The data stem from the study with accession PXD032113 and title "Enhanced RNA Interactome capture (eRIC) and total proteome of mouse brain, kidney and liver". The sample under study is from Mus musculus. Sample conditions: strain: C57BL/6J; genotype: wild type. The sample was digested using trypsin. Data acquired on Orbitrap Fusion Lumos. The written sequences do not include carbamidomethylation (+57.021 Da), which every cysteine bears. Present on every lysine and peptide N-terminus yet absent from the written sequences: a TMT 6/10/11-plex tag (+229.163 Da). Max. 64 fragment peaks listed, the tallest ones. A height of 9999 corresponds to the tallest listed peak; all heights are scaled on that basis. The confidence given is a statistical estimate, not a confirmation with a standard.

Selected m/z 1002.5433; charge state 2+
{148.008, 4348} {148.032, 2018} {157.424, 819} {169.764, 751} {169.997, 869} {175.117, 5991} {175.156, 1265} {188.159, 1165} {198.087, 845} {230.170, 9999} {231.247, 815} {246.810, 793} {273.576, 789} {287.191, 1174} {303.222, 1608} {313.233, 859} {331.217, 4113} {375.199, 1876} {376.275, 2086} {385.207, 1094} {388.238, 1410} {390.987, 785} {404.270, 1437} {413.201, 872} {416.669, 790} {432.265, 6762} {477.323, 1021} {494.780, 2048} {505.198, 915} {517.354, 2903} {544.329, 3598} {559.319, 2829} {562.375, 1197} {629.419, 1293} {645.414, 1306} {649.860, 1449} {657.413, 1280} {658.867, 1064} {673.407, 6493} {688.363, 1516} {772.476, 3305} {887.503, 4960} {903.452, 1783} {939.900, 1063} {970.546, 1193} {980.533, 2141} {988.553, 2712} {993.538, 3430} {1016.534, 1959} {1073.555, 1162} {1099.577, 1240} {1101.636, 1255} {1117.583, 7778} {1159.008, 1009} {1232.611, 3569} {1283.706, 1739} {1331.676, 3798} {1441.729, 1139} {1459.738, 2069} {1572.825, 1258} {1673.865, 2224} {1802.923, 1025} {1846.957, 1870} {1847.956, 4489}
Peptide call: TTLQVDTLNTELAAER (secure, 99%)
Chemical formula: C82[13C]4H147N22[15N]O31
Error: -0.9 ppm
Explained intensity: 64%
Backbone bonds with an ion: 12 of 15
Taxon: Mus musculus
Precursor neutral mass: 2003.072 Da
Peak assignments:
{148.008, 4348}(?) {148.032, 2018}(?) {157.424, 819}(?) {169.764, 751}(?) {169.997, 869}(?) {175.117, 5991}(y1) {175.156, 1265}(?) {188.159, 1165}(?) {198.087, 845}(?) {230.170, 9999}(intact tag) {231.247, 815}(?) {246.810, 793}(?) {273.576, 789}(?) {287.191, 1174}(?) {303.222, 1608}(a1) {313.233, 859}(?) {331.217, 4113}(b1) {375.199, 1876}(y3) {376.275, 2086}(?) {385.207, 1094}(int(ELAA)) {388.238, 1410}(?) {390.987, 785}(?) {404.270, 1437}(a2) {413.201, 872}(?) {416.669, 790}(?) {432.265, 6762}(b2) {477.323, 1021}(?) {494.780, 2048}(?) {505.198, 915}(?) {517.354, 2903}(a3) {544.329, 3598}(?) {559.319, 2829}(y5) {562.375, 1197}(?) {629.419, 1293}(?) {645.414, 1306}(a4) {649.860, 1449}(?) {657.413, 1280}(?) {658.867, 1064}(?) {673.407, 6493}(b4) {688.363, 1516}(y6) {772.476, 3305}(b5) {887.503, 4960}(b6) {903.452, 1783}(y8) {939.900, 1063}(?) {970.546, 1193}(b7-H2O) {980.533, 2141}(?) {988.553, 2712}(b7) {993.538, 3430}(precursor-H2O++) {1016.534, 1959}(y9) {1073.555, 1162}(?) {1099.577, 1240}(y10-H2O) {1101.636, 1255}(b8) {1117.583, 7778}(y10) {1159.008, 1009}(?) {1232.611, 3569}(y11) {1283.706, 1739}(?) {1331.676, 3798}(y12) {1441.729, 1139}(y13-H2O) {1459.738, 2069}(y13) {1572.825, 1258}(y14) {1673.865, 2224}(y15) {1802.923, 1025}(?) {1846.957, 1870}(?) {1847.956, 4489}(?)